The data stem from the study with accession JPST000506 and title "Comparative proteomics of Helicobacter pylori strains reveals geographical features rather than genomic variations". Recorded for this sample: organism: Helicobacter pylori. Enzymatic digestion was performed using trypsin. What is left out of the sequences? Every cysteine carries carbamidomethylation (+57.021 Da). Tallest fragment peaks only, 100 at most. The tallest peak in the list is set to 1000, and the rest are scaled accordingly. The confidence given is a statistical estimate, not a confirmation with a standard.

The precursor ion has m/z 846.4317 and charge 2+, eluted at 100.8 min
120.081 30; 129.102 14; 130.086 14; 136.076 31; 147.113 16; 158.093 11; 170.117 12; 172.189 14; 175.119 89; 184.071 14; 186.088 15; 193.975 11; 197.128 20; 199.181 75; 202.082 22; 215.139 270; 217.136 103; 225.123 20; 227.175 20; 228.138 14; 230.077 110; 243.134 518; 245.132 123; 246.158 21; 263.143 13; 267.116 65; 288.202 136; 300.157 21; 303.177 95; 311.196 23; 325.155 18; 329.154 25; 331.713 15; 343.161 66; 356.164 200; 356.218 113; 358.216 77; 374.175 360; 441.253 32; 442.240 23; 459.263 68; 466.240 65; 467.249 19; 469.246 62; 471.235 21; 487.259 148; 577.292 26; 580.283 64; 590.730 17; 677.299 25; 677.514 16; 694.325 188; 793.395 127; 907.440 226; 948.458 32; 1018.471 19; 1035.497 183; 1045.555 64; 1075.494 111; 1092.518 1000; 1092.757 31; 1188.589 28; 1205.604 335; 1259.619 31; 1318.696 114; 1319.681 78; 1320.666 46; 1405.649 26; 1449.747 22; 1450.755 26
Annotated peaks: 136.08 Y immonium | 158.09 y1-NH3 | 175.12 y1 | 186.09 internal GQ | 199.18 internal LL-CO | 215.14 a2 | 217.14 internal LM-CO | 225.12 b2-H2O | 227.18 internal LL | 243.13 b2 | 245.13 internal LM | 246.16 y2 | 303.18 y3 | 356.16 b3-H2O | 358.22 internal LML | 374.18 b3 | 459.26 a4 | 466.24 y4 | 469.25 b4-H2O | 487.26 b4 | 580.28 y5 | 677.30 y6-NH3 | 694.33 y6 | 793.40 y7 | 907.44 y8 | 1018.47 y9-NH3 | 1035.50 y9 | 1075.49 y10-NH3 | 1092.52 y10 | 1205.60 y11 | 1318.70 y12
Match: ELMLLGQNVNNYGAR (prob. 0.99)
Calculated monoisotopic mass: 1690.8461 Da; Error: +1.6 ppm; Share of listed intensity explained: 78%; Bond coverage: 13 of 14; Residues whose order the peaks leave open: E1-L2